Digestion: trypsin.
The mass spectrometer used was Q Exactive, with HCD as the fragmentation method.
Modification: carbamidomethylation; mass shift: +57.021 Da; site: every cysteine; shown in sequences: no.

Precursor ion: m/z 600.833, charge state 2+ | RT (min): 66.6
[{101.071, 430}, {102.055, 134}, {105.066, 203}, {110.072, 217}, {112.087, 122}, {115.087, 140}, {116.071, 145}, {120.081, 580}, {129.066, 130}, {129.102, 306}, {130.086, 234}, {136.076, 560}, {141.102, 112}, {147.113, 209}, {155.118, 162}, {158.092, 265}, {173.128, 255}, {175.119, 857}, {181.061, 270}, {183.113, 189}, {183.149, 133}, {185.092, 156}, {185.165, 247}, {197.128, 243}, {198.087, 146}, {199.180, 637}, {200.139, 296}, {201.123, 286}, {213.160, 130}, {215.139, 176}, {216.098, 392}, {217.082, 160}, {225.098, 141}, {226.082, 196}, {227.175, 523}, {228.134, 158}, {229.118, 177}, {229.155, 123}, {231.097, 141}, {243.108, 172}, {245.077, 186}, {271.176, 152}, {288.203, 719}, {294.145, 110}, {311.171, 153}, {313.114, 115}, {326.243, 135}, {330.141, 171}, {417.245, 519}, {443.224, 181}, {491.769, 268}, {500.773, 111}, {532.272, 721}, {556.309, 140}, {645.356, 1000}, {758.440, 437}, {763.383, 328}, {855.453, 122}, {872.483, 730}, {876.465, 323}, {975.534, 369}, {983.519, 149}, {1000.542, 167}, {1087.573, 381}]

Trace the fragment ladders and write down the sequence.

The precursor at m/z 600.833 with charge 2+ has a neutral mass of 1199.651 Da.

y series from the C-terminal end, starting value H2O + H+ (19.018):
y1 175.119: +156.101 = R
y2 288.203: +113.084 = L/I
y3 417.245: +129.042 = E
y4 532.272: +115.027 = D
y5 645.356: +113.084 = L/I
y6 758.440: +113.084 = L/I
y7 872.483: +114.043 = N
y8 1000.542: +128.059 = Q
y9 1087.573: +87.031 = S
Step from the last y ion to MH+: 113.09 = L/I

With a proton (1.007) as the starting point, the b ladder from the N-terminus reads:
b2 201.123: +200.116 = a mass that would fit L/I + S, or T + V
b4 443.224: +242.101 = a mass that would fit N + Q
b5 556.309: +113.085 = L/I

The matching peptide is ISQNLIDEIR; 1199.651 Da is its calculated mass. These steps cannot tell L from I.

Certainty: confident
Assigned peaks:
- imm Q, 101.071
- imm E, 102.055
- imm R-NH3, 112.087
- y1-NH3, 158.092
- a2, 173.128
- y1, 175.119
- b2-H2O, 183.113
- internal-SQ-H2O, 198.087
- internal-LI-CO, 199.180
- internal-NL-CO, 200.139
- b2, 201.123
- internal-SQ, 216.098
- internal-DE-CO, 217.082
- internal-LI, 227.175
- internal-NL, 228.134
- internal-ID, 229.118
- internal-QN, 243.108
- internal-DE, 245.077
- y2-NH3, 271.176
- y2, 288.203
- b3-H2O, 311.171
- internal-SQN, 330.141
- y3, 417.245
- b4, 443.224
- y8-H2O^2, 491.769
- y8^2, 500.773
- y4, 532.272
- b5, 556.309
- y5, 645.356
- y6, 758.440
- y7-NH3, 855.453
- y7, 872.483
- y8-NH3, 983.519
- y8, 1000.542
- y9, 1087.573